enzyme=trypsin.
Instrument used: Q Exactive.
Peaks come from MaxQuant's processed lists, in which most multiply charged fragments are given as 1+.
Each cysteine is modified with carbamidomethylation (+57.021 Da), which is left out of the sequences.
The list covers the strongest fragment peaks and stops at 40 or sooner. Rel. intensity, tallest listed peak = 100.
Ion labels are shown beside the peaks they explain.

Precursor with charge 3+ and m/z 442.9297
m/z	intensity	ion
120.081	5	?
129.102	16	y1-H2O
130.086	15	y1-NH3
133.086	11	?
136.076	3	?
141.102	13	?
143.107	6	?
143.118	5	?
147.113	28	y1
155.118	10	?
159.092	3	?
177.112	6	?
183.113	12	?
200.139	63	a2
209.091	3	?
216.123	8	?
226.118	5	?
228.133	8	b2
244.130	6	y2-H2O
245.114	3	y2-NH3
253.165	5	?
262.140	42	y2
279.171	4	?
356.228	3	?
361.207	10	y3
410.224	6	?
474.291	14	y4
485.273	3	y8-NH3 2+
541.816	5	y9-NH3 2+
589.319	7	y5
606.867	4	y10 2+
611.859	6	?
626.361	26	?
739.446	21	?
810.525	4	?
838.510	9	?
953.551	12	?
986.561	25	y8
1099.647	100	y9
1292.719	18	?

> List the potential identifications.
NIIRLQDLVDK (0.99)

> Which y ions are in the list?
y1, y2, y3, y4, y5, y8, y9 and y10.

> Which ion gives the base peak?
m/z 1099.647 is assigned as y9, that is, the last 9 residues (IRLQDLVDK), charge 1+.

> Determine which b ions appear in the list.
b2.